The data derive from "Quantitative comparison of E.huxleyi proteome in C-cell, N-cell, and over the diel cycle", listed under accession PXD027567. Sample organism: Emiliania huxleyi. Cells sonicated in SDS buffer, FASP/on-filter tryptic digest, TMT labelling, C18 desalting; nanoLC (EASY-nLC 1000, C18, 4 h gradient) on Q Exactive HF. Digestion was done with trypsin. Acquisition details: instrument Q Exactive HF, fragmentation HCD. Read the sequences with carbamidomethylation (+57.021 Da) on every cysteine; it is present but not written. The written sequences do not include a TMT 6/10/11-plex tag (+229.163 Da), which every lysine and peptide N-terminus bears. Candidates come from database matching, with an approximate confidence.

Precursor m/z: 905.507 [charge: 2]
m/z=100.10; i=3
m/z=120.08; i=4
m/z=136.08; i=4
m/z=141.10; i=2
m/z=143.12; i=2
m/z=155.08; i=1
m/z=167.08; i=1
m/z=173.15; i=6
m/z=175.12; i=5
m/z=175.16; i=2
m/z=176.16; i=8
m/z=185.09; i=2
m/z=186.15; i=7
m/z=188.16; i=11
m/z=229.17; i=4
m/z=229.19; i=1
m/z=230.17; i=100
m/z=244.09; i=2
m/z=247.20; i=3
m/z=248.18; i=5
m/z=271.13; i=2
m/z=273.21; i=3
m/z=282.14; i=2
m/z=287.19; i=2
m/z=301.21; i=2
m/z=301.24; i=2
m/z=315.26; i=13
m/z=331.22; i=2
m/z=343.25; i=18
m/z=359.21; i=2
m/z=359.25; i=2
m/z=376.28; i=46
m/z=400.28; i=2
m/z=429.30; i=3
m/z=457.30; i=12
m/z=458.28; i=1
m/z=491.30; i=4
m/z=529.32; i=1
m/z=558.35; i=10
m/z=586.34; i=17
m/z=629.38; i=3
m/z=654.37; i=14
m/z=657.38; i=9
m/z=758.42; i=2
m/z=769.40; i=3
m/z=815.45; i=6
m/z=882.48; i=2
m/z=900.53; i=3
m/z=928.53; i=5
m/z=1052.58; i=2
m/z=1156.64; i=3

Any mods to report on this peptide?
No, there is none to report.

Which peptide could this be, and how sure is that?
- LNEATGIIDYDK (confidence 0.99)

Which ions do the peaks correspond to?
376.28 = y1; 491.30 = y2; 654.37 = y3; 769.40 = y4; 882.48 = y5; 1052.58 = y7; 343.25 = b1; 457.30 = b2; 586.34 = b3; 657.38 = b4; 758.42 = b5; 815.45 = b6; 928.53 = b7; 1156.64 = b9; 359.25 = y1-NH3; 315.26 = a1; 429.30 = a2; 558.35 = a3; 629.38 = a4; 900.53 = a7; 244.09 = internal NE; 136.08 = Y immonium; 230.17 = intact tag